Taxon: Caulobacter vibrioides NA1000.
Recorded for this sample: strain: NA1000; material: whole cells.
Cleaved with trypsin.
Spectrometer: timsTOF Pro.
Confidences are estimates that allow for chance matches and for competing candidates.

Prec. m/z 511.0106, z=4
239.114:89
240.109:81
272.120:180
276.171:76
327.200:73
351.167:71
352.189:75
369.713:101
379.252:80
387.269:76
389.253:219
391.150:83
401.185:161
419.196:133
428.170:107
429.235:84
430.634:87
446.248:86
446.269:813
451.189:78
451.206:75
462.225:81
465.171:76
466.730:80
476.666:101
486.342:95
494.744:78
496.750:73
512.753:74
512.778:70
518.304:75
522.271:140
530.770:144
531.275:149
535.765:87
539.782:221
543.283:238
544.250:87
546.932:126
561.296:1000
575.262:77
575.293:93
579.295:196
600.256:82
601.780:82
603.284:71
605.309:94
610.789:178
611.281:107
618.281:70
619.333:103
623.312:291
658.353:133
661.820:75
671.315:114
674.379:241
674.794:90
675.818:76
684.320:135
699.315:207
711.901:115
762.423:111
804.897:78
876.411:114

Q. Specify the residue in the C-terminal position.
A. That is arginine (R).

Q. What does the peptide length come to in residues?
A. Length: 18 residues.

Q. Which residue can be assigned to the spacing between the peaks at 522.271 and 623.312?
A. For a gap of 101.041, the match is threonine (T), with residue mass 101.048.

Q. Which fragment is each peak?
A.
276.171: y2 +TR
389.253: y3 +I
446.269: y4 +G
561.296: y5 +D
674.379: y6 +L
272.120: b3 +DGV
522.271: b5 +LH
623.312: b6 +T
530.770: b10²⁺
610.789: b11²⁺ +C(cam)
684.320: b12²⁺ +F
429.235: y4-NH3
543.283: y5-H2O
605.309: b6-H2O
601.780: b11-H2O²⁺
675.818: b12-NH3²⁺
239.114: int. HT
327.200: int. TPK
531.275: b10²⁺ 13C

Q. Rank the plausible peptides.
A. DGVLHTPKPDC(cam)FLDGITR - firm

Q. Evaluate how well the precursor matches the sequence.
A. The error is +1.7 ppm, given a calculated m/z of 511.0097.